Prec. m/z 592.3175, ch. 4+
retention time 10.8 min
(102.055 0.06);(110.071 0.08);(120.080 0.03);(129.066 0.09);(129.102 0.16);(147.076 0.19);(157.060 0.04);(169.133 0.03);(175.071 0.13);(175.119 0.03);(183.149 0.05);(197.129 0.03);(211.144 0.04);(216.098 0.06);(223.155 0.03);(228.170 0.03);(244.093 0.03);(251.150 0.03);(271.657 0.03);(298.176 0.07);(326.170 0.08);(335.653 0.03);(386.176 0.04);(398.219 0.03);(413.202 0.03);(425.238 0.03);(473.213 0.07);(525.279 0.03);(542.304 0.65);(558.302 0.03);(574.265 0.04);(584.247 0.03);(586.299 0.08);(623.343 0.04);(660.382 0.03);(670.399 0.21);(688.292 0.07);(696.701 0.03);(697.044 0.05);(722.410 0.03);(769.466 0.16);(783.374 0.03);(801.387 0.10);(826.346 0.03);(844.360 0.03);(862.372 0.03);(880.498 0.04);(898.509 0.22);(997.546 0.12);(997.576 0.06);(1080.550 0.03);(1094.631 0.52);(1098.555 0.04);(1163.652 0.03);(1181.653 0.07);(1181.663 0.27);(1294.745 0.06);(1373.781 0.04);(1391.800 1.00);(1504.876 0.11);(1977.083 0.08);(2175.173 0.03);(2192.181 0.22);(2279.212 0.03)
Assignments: {"y1 +R": 175.119, "y5": 542.304, "y5++": 271.657, "y6 +K": 670.399, "y7 +V": 769.466, "y8 +E": 898.509, "y9 +V": 997.576, "y10 +P": 1094.631, "y11 +S": 1181.663, "y12 +L": 1294.745, "y13 +P": 1391.800, "y14 +I": 1504.876, "y18": 1977.083, "y20 +SQ": 2192.181, "y21 +S": 2279.212, "b2 +SS": 175.071, "b8": 862.372, "y5-NH3": 525.279, "y8-H2O": 880.498, "y11-H2O": 1163.652, "y13-H2O": 1373.781, "b2-H2O": 157.060, "b3-H2O": 244.093, "b8-H2O": 844.360, "a2": 147.076, "int(PV-CO)": 169.133, "int(IP-CO)": 183.149, "int(PV)": 197.129, "int(IP)": 211.144, "int(SQ)": 216.098, "int(HI-CO)": 223.155, "int(VK)": 228.170, "int(HI)": 251.150, "int(PLS)": 298.176, "int(PVE)": 326.170, "int(FHI)": 398.219, "int(SPVE)": 413.202, "int(PVEV)": 425.238, "int(STFH)": 473.213, "int(PLSPVE)": 623.343, "Imm-E": 102.055, "Imm-H": 110.071, "Imm-F": 120.080}
Best hit: SSSQSTFHIPLSPVEVKPGNVR, probability 99%
Formula: C104H168N30O33
Precursor error: +0.8 ppm
Matched intensity: 81%
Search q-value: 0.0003
Precursor neutral mass: 2365.241 Da
Order taken from the database: S3-Q4, S5-H8, P18-V21

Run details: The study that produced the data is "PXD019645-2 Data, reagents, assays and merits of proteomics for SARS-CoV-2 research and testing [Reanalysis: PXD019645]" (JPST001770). Protein digestion was performed with trypsin. Tandem mass spectra were obtained on Orbitrap Fusion Lumos.